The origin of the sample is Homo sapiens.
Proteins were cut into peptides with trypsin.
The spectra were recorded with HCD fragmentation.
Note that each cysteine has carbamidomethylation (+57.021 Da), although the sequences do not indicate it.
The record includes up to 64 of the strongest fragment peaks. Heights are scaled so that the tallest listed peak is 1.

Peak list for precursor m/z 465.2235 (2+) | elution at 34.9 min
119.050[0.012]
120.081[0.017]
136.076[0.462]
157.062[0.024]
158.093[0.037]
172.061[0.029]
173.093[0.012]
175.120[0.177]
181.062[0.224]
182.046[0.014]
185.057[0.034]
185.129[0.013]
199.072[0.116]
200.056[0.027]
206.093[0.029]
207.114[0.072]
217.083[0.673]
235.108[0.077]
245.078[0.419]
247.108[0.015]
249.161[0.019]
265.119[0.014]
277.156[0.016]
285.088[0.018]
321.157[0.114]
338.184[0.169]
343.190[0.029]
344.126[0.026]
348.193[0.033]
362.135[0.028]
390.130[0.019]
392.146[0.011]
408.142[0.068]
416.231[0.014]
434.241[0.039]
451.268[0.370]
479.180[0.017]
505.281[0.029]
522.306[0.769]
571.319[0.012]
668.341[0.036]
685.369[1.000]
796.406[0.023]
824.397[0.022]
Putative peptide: DEYALYR, confident
Chemical formula: C42H60N10O14; Calculated mass: 928.4290 Da; Intensity explained: 87%; Bond coverage: 5 of 6; From protein: 1-phosphatidylinositol 3-phosphate 5-kinase (PIKFYVE, Q9Y2I7); Protein positions: 431-437; Residues the ladder does not order: D1-E2
Fragment ions: 175.120 = y1 | 338.184 = y2 | 451.268 = y3 | 522.306 = y4 | 685.369 = y5 | 343.190 = y5 2+ | 245.078 = b2 | 408.142 = b3 | 479.180 = b4 | 158.093 = y1-NH3 | 321.157 = y2-NH3 | 434.241 = y3-NH3 | 505.281 = y4-NH3 | 668.341 = y5-NH3 | 796.406 = y6-H2O | 390.130 = b3-H2O | 217.083 = a2 | 185.129 = internal AL | 207.114 = internal YA-CO | 235.108 = internal YA | 249.161 = internal LY-CO | 277.156 = internal LY | 348.193 = internal YAL | 136.076 = imm. Y